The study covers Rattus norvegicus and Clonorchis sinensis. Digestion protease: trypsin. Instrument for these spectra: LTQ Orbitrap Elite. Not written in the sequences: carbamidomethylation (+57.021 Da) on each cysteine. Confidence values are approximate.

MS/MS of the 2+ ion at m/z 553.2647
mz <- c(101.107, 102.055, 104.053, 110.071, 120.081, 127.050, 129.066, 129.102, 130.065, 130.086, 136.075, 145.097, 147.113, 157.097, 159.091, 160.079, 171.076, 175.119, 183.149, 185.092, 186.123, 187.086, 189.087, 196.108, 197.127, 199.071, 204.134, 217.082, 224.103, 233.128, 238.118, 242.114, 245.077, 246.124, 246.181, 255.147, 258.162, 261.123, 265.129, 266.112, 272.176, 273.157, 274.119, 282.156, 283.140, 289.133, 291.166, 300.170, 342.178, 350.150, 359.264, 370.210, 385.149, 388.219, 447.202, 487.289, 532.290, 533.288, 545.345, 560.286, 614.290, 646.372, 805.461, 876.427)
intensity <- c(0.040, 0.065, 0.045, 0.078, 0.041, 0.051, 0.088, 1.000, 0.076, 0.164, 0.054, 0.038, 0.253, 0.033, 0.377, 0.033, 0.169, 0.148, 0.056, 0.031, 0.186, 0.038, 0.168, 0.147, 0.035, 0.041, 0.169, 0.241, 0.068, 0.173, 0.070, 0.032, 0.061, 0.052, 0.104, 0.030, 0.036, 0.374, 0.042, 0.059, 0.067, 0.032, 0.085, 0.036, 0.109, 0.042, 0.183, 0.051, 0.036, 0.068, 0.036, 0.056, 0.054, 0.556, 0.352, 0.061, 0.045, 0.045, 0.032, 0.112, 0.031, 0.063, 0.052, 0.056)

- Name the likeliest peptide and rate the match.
  * TDESWVPSGK - 99%

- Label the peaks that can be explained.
  imm. K = 101.107, imm. E = 102.055, y1-H2O = 129.102, y1-NH3 = 130.086, y1 = 147.113, imm. W = 159.091, y2-H2O = 186.123, a2 = 189.087, b2-H2O = 199.071, y2 = 204.134, b2 = 217.082, int(PSG-H2O) = 224.103, int(PSG) = 242.114, y3-H2O = 273.157, y3 = 291.166, y4-H2O = 370.210, y4 = 388.219, y5 = 487.289

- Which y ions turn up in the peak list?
  y1, y2, y3, y4 and y5.

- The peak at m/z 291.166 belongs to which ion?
  The peak at m/z 291.166 belongs to y3, i.e. the last 3 residues (SGK), charge 1+.

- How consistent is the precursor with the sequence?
  The deviation from the calculated m/z of 553.2617 is +5.5 ppm.

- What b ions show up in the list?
  b2.